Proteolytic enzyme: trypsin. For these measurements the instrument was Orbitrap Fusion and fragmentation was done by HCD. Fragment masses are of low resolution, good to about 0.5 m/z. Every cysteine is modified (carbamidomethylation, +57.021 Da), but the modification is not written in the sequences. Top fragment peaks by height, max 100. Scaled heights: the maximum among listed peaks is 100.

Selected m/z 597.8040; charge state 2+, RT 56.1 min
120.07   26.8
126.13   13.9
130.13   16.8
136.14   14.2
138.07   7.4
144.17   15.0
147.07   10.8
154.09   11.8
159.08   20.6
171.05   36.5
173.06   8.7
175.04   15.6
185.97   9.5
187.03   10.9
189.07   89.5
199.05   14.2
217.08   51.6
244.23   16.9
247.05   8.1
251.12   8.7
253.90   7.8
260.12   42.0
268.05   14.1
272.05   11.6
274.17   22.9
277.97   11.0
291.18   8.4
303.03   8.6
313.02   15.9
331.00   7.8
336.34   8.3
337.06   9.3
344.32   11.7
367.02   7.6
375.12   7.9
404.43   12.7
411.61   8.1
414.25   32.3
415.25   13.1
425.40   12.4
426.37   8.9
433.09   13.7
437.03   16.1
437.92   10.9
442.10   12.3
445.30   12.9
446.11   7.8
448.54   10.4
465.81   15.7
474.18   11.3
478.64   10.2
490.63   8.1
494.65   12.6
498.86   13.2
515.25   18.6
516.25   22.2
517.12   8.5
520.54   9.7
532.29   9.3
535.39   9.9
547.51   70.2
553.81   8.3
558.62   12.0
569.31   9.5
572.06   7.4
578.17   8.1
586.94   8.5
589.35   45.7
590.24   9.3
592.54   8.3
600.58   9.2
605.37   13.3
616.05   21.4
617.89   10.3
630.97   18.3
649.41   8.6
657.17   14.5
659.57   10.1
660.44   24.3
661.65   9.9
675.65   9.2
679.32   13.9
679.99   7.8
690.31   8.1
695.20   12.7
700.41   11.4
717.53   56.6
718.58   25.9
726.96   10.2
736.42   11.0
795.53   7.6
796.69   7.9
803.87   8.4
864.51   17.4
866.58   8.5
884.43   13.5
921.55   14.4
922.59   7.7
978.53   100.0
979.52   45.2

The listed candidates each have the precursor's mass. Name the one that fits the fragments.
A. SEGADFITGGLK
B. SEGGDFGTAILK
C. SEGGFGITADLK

C
b and y ions with a match: 8 for A, 12 for B and 17 for C.

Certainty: 99%
Assignments: 120.07: F immonium, 130.13: y1-17, 147.07: y1, 189.07: a2, 199.05: b2-18, 217.08: b2, 260.12: y2, 274.17: b3, 375.12: y3, 547.51: y5, 660.44: y6, 700.41: y7-17, 717.53: y7, 718.58: y7 iso1, 864.51: y8, 921.55: y9, 922.59: y9 iso1, 978.53: y10, 979.52: y10 iso1